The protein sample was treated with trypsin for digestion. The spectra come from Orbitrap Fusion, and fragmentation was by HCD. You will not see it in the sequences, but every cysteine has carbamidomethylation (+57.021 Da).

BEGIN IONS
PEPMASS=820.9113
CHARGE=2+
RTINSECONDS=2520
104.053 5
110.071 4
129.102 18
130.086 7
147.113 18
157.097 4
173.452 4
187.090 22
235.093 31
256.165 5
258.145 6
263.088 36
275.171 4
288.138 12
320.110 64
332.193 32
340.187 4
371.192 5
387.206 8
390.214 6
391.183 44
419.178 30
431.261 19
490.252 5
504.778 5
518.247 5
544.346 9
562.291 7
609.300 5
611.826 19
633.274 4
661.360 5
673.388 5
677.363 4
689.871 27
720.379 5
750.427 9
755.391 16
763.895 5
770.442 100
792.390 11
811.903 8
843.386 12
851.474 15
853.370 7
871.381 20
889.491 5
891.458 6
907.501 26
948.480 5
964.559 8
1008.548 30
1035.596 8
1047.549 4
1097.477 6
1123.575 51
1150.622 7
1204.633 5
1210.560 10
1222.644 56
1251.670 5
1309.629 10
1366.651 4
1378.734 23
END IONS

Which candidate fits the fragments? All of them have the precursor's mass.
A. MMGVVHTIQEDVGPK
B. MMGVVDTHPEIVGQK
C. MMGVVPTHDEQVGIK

Candidate B, MMGVVDTHPEIVGQK.

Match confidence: 99%
Peak labels:
  104.053 imm. M
  110.071 imm. H
  129.102 y1-H2O+
  130.086 y1-NH3+
  147.113 y1+
  157.097 int. GV
  235.093 a2+
  256.165 int. GVV
  258.145 y2-NH3+
  263.088 b2+
  275.171 y2+
  288.138 int. MGV
  320.110 b3+
  332.193 y3+
  340.187 int. PEI
  371.192 int. GVVD
  387.206 int. MGVV
  391.183 a4+
  419.178 b4+
  431.261 y4+
  504.778 y9++
  518.247 b5+
  544.346 y5+
  562.291 y10++
  611.826 y11++
  633.274 b6+
  661.360 y12++
  673.388 y6+
  689.871 y13++
  755.391 y14++
  770.442 y7+
  811.903 precursor-H2O++
  843.386 a8+
  853.370 b8-H2O+
  871.381 b8+
  889.491 y8-H2O+
  907.501 y8+
  1008.548 y9+
  1097.477 b10+
  1123.575 y10+
  1204.633 y11-H2O+
  1210.560 b11+
  1222.644 y11+
  1309.629 b12+
  1366.651 b13+
  1378.734 y13+
Further peaks fit a co-eluting peptide: ISSTTDALTGLYNRK, 2+, precursor 820.44. Ions: b5+ 490.252, y6+ 750.427, y7+ 851.474, y8+ 964.559, y9+ 1035.596, y10+ 1150.622, y11+ 1251.670